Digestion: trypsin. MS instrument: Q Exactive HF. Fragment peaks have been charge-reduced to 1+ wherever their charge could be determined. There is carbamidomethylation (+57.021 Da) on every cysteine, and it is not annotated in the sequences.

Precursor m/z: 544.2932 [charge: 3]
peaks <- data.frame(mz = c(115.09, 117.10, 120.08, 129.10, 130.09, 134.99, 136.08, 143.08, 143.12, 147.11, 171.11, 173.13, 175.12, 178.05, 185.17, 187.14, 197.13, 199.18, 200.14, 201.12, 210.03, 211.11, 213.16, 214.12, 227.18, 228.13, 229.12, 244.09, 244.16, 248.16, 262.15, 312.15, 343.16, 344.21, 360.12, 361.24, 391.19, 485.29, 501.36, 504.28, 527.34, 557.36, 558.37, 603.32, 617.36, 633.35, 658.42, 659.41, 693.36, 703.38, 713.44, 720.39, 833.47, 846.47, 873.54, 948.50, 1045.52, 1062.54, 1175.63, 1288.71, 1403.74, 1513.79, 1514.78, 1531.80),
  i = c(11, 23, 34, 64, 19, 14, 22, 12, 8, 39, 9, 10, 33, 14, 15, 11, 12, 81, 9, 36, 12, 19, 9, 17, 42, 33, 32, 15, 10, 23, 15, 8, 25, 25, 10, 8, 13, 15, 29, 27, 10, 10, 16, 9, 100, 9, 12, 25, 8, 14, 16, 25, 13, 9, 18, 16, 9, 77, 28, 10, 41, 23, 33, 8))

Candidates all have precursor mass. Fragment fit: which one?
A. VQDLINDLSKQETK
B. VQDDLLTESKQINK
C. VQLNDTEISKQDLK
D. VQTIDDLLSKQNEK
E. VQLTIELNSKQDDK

(A)
Counting the matched b and y ions gives 13 for A, 7 for B, 4 for C, 5 for D and 4 for E.

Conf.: high
Ion assignments: 129.10 y1-18 | 130.09 y1-17 | 147.11 y1 | 200.14 a2 | 211.11 b2-17 | 228.13 b2 | 248.16 y2 | 343.16 b3 | 633.35 y5 | 693.36 y12-18^2 | 720.39 y6 | 833.47 y7 | 948.50 y8 | 1045.52 y9-17 | 1062.54 y9 | 1175.63 y10 | 1288.71 y11 | 1403.74 y12 | 1513.79 y13-18 | 1514.78 y13-17 | 1531.80 y13